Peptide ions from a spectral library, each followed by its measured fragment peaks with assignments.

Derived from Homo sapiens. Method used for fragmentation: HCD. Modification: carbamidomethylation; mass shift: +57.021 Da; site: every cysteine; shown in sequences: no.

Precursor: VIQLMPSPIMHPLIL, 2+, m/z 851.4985
130.088:1,
185.095:1 internal-PS,
185.167:9 a2,
211.146:1 internal-PI,
213.162:11 b2,
214.157:5 internal-IQ-CO,
235.121:2 internal-HP,
242.152:20 internal-IQ,
245.134:2 internal-LM,
270.146:2,
289.103:4,
305.096:1,
324.231:1 internal-PLI,
341.222:77 b3,
344.203:5,
355.237:8 internal-IQL,
373.194:9 internal-QLM,
379.236:6,
383.233:4,
395.231:1 internal-PSPI,
426.312:8 a4,
427.241:2,
454.250:2,
454.307:42 b4,
455.236:2,
455.320:9,
457.288:2,
472.261:9,
479.249:5 internal-PIMH,
486.280:2 internal-IQLM,
492.323:3,
508.263:1,
509.351:4,
514.269:2,
526.276:5 internal-PSPIM,
540.325:2,
557.357:4 a5,
564.248:2,
574.377:6,
585.349:7 b5,
592.386:5 y5,
625.327:2,
635.339:7,
645.323:5,
663.335:42 internal-PSPIMH,
723.428:5 y6,
760.381:1,
794.376:6,
802.479:2,
873.467:8,
879.943:1,
907.455:2,
933.559:12 y8,
958.571:2,
986.563:22,
1020.612:2,
1099.647:5 y10-H2O,
1117.654:100 y10,
1233.641:2,
1248.695:22 y11,
1361.776:10 y12,
1362.801:7,
1403.759:2,
1705.412:2
Est. probability: 0.99

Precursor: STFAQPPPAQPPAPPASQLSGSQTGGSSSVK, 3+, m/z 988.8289
120.081:13 F immonium,
147.113:4 y1,
195.113:5 internal-PP,
219.113:9 internal-FA,
266.150:18 internal-PPA,
318.145:25 b3-H2O,
336.155:15 b3,
347.171:16 internal-FAQ,
363.204:13 internal-PPPA,
380.230:7,
389.183:7 b4-H2O,
394.207:11 internal-AQPP,
407.192:20 b4,
420.245:5 y4,
424.221:5,
472.250:5,
481.240:8 internal-PPASQ,
491.261:62 internal-PPPAQ,
499.231:4,
507.274:3 y5,
517.243:5 b5-H2O,
531.294:4 internal-PPAPPA,
535.250:14 b5,
564.299:8 y6,
594.329:3 internal-PPASQL,
621.318:9 y7,
632.307:6 b6,
722.365:13 y8,
729.363:3 b7,
746.384:5,
756.402:39,
826.411:3 b8,
828.915:6 y18-H2O 2+,
829.410:9 y18-NH3 2+,
837.917:86 y18 2+,
850.426:6 y9,
859.473:7,
873.945:3,
897.447:7 b9,
914.476:7,
937.460:8 y10,
961.484:8 y21-H2O 2+,
970.488:100 y21 2+,
994.485:22 y11,
1007.498:5 b10-H2O,
1008.490:7 b10-NH3,
1021.550:3,
1025.506:49 b10,
1081.514:36 y12,
1167.097:9 y25 2+,
1194.595:10 y13,
1206.605:3 y26-H2O 2+,
1207.613:7,
1215.621:47 y26 2+,
1236.623:3,
1237.639:3,
1290.650:8 b13,
1349.734:5,
1409.708:4 y15,
1577.790:4 y17,
1578.804:5 y17 M+1,
1674.827:10 y18,
1940.034:9,
1940.969:6
Est. probability: 0.99